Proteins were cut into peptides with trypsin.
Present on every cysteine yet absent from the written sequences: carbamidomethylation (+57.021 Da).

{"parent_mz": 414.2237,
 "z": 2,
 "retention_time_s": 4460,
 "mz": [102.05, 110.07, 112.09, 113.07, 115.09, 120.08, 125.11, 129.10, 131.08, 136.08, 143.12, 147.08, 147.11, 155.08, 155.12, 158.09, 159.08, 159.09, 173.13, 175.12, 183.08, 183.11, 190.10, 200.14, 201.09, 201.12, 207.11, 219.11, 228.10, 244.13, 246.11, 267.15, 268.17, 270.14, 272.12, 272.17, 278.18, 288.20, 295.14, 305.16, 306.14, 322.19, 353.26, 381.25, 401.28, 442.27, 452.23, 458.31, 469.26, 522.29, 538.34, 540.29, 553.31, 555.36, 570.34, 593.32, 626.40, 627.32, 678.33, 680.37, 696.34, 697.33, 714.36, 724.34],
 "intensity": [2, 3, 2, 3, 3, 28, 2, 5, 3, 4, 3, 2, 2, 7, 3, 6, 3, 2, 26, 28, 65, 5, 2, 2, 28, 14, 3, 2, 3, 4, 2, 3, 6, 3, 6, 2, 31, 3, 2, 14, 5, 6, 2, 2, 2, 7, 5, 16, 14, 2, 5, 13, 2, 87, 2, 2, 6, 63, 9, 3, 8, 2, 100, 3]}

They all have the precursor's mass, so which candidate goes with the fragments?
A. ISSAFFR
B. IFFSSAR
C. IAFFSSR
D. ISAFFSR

Option A.

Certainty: firm
What each peak is: 175.12: y1 | 322.19: y2 | 469.26: y3 | 540.29: y4 | 627.32: y5 | 714.36: y6 | 201.12: b2 | 158.09: y1-17 | 305.16: y2-17 | 452.23: y3-17 | 696.34: y6-18 | 697.33: y6-17 | 183.11: b2-18 | 270.14: b3-18 | 173.13: a2 | 131.08: SA-28 internal | 159.08: SA internal | 219.11: AF internal | 228.10: SSA-18 internal | 246.11: SSA internal | 267.15: FF-28 internal | 295.14: FF internal | 306.14: SAF internal | 112.09: imm R-17 | 120.08: imm F